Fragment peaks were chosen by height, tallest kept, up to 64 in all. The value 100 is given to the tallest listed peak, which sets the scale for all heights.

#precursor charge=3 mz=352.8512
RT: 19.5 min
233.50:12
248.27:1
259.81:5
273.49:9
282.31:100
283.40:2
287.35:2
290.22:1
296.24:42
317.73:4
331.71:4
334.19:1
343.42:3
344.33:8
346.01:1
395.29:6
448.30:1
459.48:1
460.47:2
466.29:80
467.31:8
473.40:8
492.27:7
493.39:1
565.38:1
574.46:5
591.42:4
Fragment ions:
y3 +M(ox)TK: 395.29
y4 +A: 466.29
y4^2: 233.50
y5 +V: 565.38
b4: 492.27
b5 +V: 591.42
b5^2: 296.24
b6^2 +A: 331.71
y4 13C: 467.31
b4 13C: 493.39
Assignment: TKDFVAM(ox)TK
Conf.: secure, 99%
Alternative assignments: none in contention
Modifications: oxidation on M7 | Elemental formula: C46H77N11O15S | Calculated monoisotopic mass: 1055.5321 Da | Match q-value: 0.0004 | From protein: Large ribosomal subunit protein uL4 (rplD, Q8A477) | Protein positions: 136-144 | Taxon: Bacteroides thetaiotaomicron | Neutral mass: 1055.532 Da

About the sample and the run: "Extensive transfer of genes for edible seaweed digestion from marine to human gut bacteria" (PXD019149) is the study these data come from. The sample originates from Bacteroides thetaiotaomicron. Sample details: strain: 3731. Cleaved with trypsin. The instrument was LTQ Orbitrap Classic, and the fragmentation method was CID. Expect fragment mass errors of up to 0.5 m/z.